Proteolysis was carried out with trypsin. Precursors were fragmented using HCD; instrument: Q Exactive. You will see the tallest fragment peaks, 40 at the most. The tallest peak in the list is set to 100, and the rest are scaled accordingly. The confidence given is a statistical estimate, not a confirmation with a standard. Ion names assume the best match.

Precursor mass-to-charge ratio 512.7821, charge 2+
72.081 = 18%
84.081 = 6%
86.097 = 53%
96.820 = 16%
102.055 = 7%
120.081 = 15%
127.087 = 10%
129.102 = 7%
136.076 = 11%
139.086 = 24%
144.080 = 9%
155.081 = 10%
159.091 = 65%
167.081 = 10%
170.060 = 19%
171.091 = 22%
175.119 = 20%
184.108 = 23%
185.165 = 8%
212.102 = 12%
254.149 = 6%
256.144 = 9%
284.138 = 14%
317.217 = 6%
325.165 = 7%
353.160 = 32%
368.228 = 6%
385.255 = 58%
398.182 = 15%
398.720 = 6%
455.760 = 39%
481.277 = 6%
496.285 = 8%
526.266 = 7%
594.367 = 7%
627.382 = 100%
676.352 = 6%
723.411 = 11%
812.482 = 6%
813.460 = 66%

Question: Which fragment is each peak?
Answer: {"86.097": "imm L/I", "102.055": "imm E", "159.091": "imm W", "175.119": "y1", "184.108": "a2", "212.102": "b2", "256.144": "internal PW-CO", "284.138": "internal PW", "368.228": "y3-NH3", "385.255": "y3", "398.182": "b3", "398.720": "y6-NH3(2+)", "455.760": "y7(2+)", "496.285": "y4-H2O", "526.266": "internal PWLE", "627.382": "y5", "813.460": "y6"}

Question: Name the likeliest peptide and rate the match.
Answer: (+57.02)-GPWLEPLR, 90%

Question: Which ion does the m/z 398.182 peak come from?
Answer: Peak m/z 398.182 -> b3: the first 3 residues (GPW), charge 1+.

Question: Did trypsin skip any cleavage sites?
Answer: It has none.